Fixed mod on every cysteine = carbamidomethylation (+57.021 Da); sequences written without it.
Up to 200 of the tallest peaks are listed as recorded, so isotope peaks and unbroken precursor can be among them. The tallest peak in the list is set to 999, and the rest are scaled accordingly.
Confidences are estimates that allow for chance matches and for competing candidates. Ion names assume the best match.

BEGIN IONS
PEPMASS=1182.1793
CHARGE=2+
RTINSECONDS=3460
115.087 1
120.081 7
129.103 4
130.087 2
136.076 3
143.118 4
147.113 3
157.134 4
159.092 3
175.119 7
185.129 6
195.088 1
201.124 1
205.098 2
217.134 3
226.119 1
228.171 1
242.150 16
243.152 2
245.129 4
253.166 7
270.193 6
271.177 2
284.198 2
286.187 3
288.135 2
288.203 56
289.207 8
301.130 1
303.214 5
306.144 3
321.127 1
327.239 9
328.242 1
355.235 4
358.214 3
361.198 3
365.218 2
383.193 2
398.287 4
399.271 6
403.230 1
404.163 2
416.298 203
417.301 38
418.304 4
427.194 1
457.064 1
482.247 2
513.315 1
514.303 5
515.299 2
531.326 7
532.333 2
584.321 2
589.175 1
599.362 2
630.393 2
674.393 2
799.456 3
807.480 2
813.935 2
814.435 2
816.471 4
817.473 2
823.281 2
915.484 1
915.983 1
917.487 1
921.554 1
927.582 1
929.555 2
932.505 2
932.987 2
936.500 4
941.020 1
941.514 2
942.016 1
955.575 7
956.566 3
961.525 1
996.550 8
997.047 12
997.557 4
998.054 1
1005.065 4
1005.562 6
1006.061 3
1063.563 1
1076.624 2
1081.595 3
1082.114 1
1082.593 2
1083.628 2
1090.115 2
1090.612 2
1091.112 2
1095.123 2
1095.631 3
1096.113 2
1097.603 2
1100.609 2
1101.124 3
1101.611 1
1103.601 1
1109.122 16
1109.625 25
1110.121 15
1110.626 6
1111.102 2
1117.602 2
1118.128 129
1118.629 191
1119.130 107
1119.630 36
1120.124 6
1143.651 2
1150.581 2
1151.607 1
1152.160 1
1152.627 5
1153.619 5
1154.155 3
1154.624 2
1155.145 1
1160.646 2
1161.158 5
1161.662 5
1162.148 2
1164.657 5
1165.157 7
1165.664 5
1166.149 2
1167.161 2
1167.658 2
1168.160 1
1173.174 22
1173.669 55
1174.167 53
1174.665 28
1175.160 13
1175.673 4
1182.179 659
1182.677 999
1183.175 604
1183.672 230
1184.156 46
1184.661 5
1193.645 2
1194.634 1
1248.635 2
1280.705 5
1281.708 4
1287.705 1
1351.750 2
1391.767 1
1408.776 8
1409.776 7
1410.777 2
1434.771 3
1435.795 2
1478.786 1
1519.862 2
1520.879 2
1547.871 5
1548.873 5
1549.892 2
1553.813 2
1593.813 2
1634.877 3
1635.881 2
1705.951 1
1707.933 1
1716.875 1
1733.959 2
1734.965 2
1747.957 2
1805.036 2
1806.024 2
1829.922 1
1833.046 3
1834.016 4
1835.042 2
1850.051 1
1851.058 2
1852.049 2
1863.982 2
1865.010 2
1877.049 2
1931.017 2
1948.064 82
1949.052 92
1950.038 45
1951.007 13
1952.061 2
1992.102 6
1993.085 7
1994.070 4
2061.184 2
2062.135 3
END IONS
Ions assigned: 1182.677 (p(2+) 13C), 1182.179 (p(2+)), 1183.175 (p(2+) 13C2), 1183.672 (p(2+) 13C3), 416.298 (y3), 1949.052 (b18 13C), 1948.064 (b18), 1173.669 (p-NH3(2+)), 1174.167 (p-NH3(2+) 13C), 417.301 (y3 13C), 1174.665 (p-NH3(2+) 13C2), 1109.625 (b20(2+) 13C), 1173.174 (p-H2O(2+)), 242.150 (b3), 1109.122 (b20(2+)), 1110.121 (b20(2+) 13C2), 1175.160 (p-NH3(2+) 13C3), 997.047 (y17-NH3(2+) 13C), 327.239 (a4), 1408.776 (y12), 996.550 (y17-NH3(2+)), 955.575 (b9), 120.081 (Imm-F), 1409.776 (y12 13C), 531.326 (y4), 1110.626 (b20(2+) 13C3), 399.271 (y3-NH3), 1005.562 (y17(2+) 13C), 1992.102 (y17-NH3), 185.129 (b2), 270.193 (int LR), 1280.705 (y10), 1547.871 (b15), 303.214 (y2), 1548.873 (b15 13C), 514.303 (y4-NH3), 997.557 (y17-NH3(2+) 13C2), 1005.065 (y17(2+)), 816.471 (y6), 1281.708 (y10 13C), 129.103 (y1-H2O), 355.235 (b4), 418.304 (y3 13C2), 245.129 (int PF), 157.134 (a2), 398.287 (y3-H2O), 358.214 (int IPF), 147.113 (y1), 1634.877 (y14-NH3), 159.092 (Imm-W), 286.187 (y2-NH3), 217.134 (int PF-CO), 1081.595 (y19-NH3(2+)), 1006.061 (y17(2+) 13C2), 1100.609 (b20-NH3(2+)), 599.362 (b6), 1635.881 (y14-NH3 13C), 817.473 (y6 13C), 1410.777 (y12 13C2), 1076.624 (y8), 205.098 (int GF), 1090.115 (y19(2+)), 1734.965 (b16 13C), 630.393 (y5), 929.555 (y7), 1733.959 (b16), 1931.017 (b18-NH3), 243.152 (b3 13C), 1091.112 (y19(2+) 13C2), 130.087 (y1-NH3), 1083.628 (b11), 284.198 (int LGI), 532.333 (y4 13C), 1747.957 (y15-NH3), 1351.750 (y11), 1090.612 (y19(2+) 13C), 998.054 (y17-NH3(2+) 13C3), 1705.951 (a16), 201.124 (int LS), 328.242 (a4 13C), 513.315 (y4-H2O), 927.582 (a9)
First choice: ALGIPFLSRGAGFFIWVDLRK (99%)
Calculated monoisotopic mass: 2362.3314 Da | Error: +5.4 ppm | Bonds covered: 15 of 20 | Protein's organism: Homo sapiens | Residues whose order the peaks leave open: A1-L2, P5-F6, L7-R9, G12-F13

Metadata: Origin (species): Homo sapiens. Peptides were produced with trypsin as the protease. Peptides were fragmented with HCD.